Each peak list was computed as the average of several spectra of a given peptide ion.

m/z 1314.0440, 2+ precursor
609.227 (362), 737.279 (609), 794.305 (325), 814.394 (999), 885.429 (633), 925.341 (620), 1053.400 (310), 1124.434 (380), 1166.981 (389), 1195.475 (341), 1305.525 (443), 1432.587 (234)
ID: MYQGEGAGMGAAAGMDEDAPSGGSGAGPK
Chance of being right: 90%
Other candidates: -
Modified residues: none; Calculated mass: 2626.0734 Da; Order not fixed by the main ion series: M1-Y2, Q3-E5, G6-A7, G10-A11, G14-D18, P20-K29
Fragment ions: b5 609.227, b7 737.279, b8 794.305, y10 814.394, y11 885.429, b9 925.341, b11 1053.400, b12 1124.434, y27^2 1166.981, b13 1195.475, precursor-NH3^2 1305.525, y16 1432.587

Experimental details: The sample was taken from Zea mays. The data were collected using CID fragmentation.